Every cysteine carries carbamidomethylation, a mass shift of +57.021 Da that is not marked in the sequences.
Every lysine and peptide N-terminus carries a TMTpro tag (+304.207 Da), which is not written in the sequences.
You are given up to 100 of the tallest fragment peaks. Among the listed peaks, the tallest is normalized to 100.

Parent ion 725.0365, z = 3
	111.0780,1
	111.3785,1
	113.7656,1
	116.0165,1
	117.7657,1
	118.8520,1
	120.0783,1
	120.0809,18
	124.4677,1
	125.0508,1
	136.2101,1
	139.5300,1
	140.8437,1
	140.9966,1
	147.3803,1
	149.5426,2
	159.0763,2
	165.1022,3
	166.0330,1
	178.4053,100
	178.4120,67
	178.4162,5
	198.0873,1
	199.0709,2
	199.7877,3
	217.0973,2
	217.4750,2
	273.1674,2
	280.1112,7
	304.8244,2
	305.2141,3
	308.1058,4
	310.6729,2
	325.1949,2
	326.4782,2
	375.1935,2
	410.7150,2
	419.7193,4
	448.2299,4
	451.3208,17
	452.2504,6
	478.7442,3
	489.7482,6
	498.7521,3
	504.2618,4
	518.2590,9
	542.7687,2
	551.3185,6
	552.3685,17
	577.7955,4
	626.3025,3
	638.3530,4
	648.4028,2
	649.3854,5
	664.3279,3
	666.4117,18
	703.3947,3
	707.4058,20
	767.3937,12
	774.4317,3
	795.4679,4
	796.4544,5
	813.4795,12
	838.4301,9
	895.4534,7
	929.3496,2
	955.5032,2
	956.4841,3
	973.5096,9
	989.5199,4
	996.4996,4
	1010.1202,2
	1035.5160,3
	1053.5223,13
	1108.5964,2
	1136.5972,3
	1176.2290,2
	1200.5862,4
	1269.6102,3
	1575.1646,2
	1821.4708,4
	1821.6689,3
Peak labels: {"120.0809": "imm. F", "305.2141": "whole tag", "325.1949": "y3-NH3++", "451.3208": "y1+", "452.2504": "b1+", "478.7442": "y5-NH3++", "551.3185": "b2+", "552.3685": "y2+", "638.3530": "b3+", "648.4028": "y3-H2O+", "649.3854": "y3-NH3+", "666.4117": "y3+", "703.3947": "b4-CH4SO+", "767.3937": "b4+", "774.4317": "b5-CH4SO+", "795.4679": "y4-H2O+", "796.4544": "y4-NH3+", "813.4795": "y4+", "838.4301": "b5+", "895.4534": "b6+", "955.5032": "y5-H2O+", "956.4841": "y5-NH3+", "973.5096": "y5+", "989.5199": "b8-CH4SO+", "996.4996": "b7+", "1035.5160": "b8-H2O+", "1053.5223": "b8+", "1136.5972": "b9-CH4SO+", "1200.5862": "b9+"}
Proposed peptides:
1) M[Oxidation]VSEAGTGFCFNTK - 0.99
PTMs: oxidation on M1
Explained intensity: 39%
Cleavages seen: 13 of 13
Protein: Large ribosomal subunit protein bL33m (MRPL33, O75394)
Taxon: Homo sapiens

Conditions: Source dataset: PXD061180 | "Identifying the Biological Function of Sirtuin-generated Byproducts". The biological source of the sample is Homo sapiens. Sample conditions: strain: HCT116; material: cell lysate; extract: soluble fraction after 48-58 °C heat gradient; multiplexed treatments: water control, O-acetyl-ADP-ribose, ADP-ribose, nicotinamide, NAD, AMP (1 mM each). Digestion was done with trypsin. Mass spectrometer Orbitrap Fusion Lumos, fragmentation HCD.